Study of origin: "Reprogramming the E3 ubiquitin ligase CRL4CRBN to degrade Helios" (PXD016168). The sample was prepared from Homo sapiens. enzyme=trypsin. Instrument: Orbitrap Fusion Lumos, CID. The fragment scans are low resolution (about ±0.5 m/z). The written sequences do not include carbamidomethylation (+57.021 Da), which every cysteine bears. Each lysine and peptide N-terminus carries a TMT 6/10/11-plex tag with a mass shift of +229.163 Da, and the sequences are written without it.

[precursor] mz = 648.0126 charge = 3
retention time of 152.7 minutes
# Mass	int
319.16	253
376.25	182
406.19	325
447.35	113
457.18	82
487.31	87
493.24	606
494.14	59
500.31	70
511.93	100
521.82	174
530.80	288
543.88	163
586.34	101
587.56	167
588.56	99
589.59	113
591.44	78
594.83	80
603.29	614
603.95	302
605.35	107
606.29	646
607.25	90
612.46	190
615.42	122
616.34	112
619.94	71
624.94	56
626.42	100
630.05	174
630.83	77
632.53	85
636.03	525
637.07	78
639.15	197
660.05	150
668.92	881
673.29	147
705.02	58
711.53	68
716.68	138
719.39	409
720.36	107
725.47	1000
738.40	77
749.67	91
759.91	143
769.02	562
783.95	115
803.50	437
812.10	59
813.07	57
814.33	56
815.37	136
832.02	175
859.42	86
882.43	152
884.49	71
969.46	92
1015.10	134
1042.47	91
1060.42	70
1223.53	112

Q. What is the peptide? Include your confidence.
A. VGSLSWNSYILSSGSR, probability 99%

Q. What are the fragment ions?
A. {"y3": 319.16, "y4": 406.19, "y5": 493.24, "y5 isotope": 494.14, "b8-18(2+)": 521.82, "b8(2+)": 530.80, "b4": 586.34, "b9-18(2+)": 603.29, "y6": 606.29, "y6 isotope": 607.25, "b9(2+)": 612.46, "y11-18(2+)": 626.42, "b10-18(2+)": 660.05, "b10(2+)": 668.92, "b5": 673.29, "y7": 719.39, "y7 isotope": 720.36, "b11(2+)": 725.47, "b12-18(2+)": 759.91, "b12(2+)": 769.02, "b13-18(2+)": 803.50, "b14-18(2+)": 832.02, "b6": 859.42, "y8": 882.43, "b15(2+)": 884.49, "y9": 969.46, "b8": 1060.42, "b9": 1223.53}

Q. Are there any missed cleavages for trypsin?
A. No, none.

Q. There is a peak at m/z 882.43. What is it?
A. m/z 882.43 is assigned as y8, that is, the last 8 residues (YILSSGSR), charge 1+.